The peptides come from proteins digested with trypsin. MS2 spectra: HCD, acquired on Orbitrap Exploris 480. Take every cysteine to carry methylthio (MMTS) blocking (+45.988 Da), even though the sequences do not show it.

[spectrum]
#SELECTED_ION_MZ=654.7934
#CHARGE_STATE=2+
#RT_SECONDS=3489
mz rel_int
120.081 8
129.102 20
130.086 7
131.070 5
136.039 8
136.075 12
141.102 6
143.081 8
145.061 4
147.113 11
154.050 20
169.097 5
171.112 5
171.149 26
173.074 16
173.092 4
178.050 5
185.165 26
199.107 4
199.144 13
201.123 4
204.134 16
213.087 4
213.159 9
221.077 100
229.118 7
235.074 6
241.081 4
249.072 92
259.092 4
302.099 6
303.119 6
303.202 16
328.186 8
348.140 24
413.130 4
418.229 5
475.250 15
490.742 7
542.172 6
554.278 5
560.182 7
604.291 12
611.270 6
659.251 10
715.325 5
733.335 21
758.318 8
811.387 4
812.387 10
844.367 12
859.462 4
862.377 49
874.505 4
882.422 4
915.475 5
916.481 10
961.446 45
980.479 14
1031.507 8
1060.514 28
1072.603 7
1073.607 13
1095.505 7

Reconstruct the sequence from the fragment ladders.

The 2+ precursor at m/z 654.7934 corresponds to a neutral mass of 1307.572 Da.

With water plus a proton (19.018) as the starting point, the y ladder from the C-terminus reads:
y1 147.113: +128.095 = K
y2 204.134: +57.021 = G
y3 303.202: +99.068 = V
y4 418.229: +115.027 = D
y5 475.250: +57.021 = G
y6 604.291: +129.041 = E
y7 733.335: +129.044 = E
y8 862.377: +129.042 = E
y9 961.446: +99.069 = V
y10 1060.514: +99.068 = V
From the last y ion to the whole peptide (MH+): 248.07 = a mass that would fit C(+45.99) + V, or M(+15.99) + T

b series, reading in from the N-terminus, initial value a proton (1.007):
b2 249.072: +248.065 = a mass that would fit C(+45.99) + V, or M(+15.99) + T
b3 348.140: +99.068 = V

These steps get as far as (248.065 Da)VVEEEGDVGK, leaving the gaps open.

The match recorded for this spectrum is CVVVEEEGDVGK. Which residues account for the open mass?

C(mmts)V accounts for the 248.065 gap (calc. 248.065).
Whole peptide: calculated 1307.574 Da, measured 1307.572.

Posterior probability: 99%
Assigned peaks: 221.077 a2, 249.072 b2, 862.377 y8, 961.446 y9, 1060.514 y10, 171.149 int(VV-CO), 348.140 b3, 733.335 y7, 129.102 y1-H2O, 303.202 y3, 204.134 y2, 475.250 y5, 199.144 int(VV), 604.291 y6, 844.367 y8-H2O, 147.113 y1, 328.186 int(VVE), 130.086 y1-NH3, 229.118 int(VE), 302.099 int(EGD), 418.229 y4, 715.325 y7-H2O, 241.081 int(EE-H2O), 259.092 int(EE), 201.123 int(VE-CO)